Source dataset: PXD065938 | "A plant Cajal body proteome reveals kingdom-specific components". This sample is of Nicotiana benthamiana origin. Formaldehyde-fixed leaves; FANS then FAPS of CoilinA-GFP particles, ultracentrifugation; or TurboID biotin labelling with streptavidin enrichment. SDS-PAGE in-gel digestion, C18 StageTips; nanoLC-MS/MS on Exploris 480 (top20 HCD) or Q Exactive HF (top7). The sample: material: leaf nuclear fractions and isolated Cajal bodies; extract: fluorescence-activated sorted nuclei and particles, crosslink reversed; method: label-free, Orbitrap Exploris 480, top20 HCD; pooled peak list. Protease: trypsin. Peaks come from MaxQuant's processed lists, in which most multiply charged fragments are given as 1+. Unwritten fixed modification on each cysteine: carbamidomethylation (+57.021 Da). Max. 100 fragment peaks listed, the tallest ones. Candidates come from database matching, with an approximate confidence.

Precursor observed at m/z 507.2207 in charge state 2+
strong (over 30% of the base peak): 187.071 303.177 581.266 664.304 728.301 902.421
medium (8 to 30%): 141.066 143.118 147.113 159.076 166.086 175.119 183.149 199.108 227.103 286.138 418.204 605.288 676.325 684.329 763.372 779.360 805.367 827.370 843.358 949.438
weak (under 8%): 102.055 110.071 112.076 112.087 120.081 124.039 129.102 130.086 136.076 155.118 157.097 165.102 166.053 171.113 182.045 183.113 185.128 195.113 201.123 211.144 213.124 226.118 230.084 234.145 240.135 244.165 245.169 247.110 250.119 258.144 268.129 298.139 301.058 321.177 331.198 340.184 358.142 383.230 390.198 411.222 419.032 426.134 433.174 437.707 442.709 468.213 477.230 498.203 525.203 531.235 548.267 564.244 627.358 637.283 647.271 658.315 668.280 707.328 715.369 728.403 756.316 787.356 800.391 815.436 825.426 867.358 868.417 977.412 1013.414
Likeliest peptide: GEVM[Oxidation]YDQR (almost certain)
PTMs: oxidation on M4
Chemical formula: C41H64N12O16S
Mass error: -1.5 ppm
Share of listed intensity explained: 43%
Order not shown by the fragments: G1-E2
Peak labels: 102.055 imm(E); 112.087 imm(R-NH3); 136.076 imm(Y); 159.076 a2; 175.119 y1; 187.071 b2; 258.144 a3; 268.129 b3-H2O; 286.138 b3; 303.177 y2; 418.204 y3; 426.134 internal M[Oxidation]YD; 433.174 b4; 525.203 internal VM[Oxidation]YD; 564.244 y4-NH3; 581.266 y4; 647.271 b6-CH4SO; 664.304 y5-CH4SO; 728.301 y5; 763.372 y6-CH4SO; 827.370 y6